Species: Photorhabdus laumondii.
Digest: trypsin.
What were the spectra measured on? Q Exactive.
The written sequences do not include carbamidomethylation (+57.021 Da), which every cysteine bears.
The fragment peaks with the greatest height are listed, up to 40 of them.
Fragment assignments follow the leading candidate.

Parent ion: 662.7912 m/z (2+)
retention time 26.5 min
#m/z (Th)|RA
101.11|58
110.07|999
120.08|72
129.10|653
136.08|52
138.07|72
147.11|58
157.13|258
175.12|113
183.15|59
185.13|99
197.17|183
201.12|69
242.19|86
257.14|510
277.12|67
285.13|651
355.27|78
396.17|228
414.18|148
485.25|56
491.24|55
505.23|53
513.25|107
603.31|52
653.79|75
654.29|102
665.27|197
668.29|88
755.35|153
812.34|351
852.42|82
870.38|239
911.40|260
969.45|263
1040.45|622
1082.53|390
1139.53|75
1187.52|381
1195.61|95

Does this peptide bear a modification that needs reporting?
No, nothing to report.

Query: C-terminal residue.
It is arginine (R).

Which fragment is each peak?
175.12 y1 | 665.27 y6 | 812.34 y7 | 911.40 y8 | 1040.45 y9 | 1187.52 y10 | 285.13 b2 | 414.18 b3 | 513.25 b4 | 396.17 b3-H2O | 257.14 a2 | 485.25 a4 | 653.79 parent-H2O^2 | 277.12 int(FE) | 110.07 immonium H | 120.08 immonium F | 654.29 parent-H2O^2 M+1

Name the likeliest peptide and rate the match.
HFEVFGGECSR (prob. 99%)
Probably mixed in: KIIVDTYGGMAR (2+, m/z 662.36): 242.19 b2 | 355.27 b3 | 491.24 y5 | 755.35 y7 | 870.38 y8 | 969.45 y9 | 1082.53 y10 | 1195.61 y11